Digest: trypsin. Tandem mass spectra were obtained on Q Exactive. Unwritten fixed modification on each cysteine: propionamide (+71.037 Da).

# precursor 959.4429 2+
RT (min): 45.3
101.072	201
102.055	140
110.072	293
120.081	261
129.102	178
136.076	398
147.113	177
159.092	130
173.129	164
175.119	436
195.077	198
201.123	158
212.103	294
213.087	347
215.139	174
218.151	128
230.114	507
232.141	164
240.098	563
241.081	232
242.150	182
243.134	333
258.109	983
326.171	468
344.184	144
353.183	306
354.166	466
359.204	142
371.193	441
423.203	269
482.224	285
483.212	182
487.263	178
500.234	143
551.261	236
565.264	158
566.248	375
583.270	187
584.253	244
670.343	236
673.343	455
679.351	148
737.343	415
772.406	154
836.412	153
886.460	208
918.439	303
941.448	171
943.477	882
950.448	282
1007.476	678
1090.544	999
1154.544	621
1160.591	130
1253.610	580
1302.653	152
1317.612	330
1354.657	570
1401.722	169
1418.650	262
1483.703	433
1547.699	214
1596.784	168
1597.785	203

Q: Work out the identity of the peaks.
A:
1090.544,y9-CH4SO
258.109,b2
943.477,y8-CH4SO
1007.476,y8
1154.544,y9
1253.610,y10-CH4SO
1354.657,y11-CH4SO
240.098,b2-H2O
230.114,a2
326.171,IET-H2O internal
354.166,b3-NH3
673.343,y5-CH4SO
371.193,b3
175.119,y1
1483.703,y12-CH4SO
737.343,y5
136.076,immonium Y
243.134,EI internal
1317.612,y10
353.183,b3-H2O
482.224,b4-H2O
950.448,y7
423.203,y3
1418.650,y11
120.081,immonium F
584.253,b5-NH3
551.261,y4
241.081,b2-NH3
1547.699,y12
886.460,y7-CH4SO
1597.785,y13-CH4SO isotope
101.072,a1
583.270,b5-H2O
483.212,b4-NH3
487.263,y4-CH4SO
215.139,EI-CO internal
1596.784,y13-CH4SO
772.406,y6-CH4SO
836.412,y6
344.184,IET internal
500.234,b4
359.204,y3-CH4SO
102.055,immonium E
159.092,immonium W

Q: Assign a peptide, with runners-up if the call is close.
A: QEIETYFGNVWQTM[+15.9949]R [99%]

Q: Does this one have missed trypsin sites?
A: No.

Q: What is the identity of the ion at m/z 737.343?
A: m/z 737.343 represents y5, namely the last 5 residues (WQTMR), charge 1+.